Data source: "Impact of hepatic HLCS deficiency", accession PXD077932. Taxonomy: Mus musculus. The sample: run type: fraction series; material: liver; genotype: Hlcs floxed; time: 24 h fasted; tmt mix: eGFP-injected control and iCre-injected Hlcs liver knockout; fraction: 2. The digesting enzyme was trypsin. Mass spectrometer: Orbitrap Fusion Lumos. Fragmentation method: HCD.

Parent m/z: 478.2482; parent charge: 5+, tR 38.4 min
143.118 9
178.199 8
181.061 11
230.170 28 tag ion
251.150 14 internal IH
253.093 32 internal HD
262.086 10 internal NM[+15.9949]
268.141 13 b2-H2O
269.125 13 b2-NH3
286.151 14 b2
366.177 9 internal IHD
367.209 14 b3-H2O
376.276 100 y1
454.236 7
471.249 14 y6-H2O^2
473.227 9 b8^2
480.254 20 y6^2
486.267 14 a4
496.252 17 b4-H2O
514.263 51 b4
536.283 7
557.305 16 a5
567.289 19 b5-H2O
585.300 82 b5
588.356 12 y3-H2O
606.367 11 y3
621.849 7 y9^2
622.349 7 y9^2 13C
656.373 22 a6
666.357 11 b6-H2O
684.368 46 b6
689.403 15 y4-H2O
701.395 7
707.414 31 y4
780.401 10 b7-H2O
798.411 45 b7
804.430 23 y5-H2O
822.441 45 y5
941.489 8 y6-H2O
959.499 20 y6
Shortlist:
1. ERVEAVNM[+15.9949]AEGIIHDTETK[+229.1629]	firm
Calculated monoisotopic mass: 2386.2001 Da
Intensity explained: 94%
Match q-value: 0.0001
Protein: Stress-70 protein, mitochondrial (Hspa9, P38647)
Residues: 577-595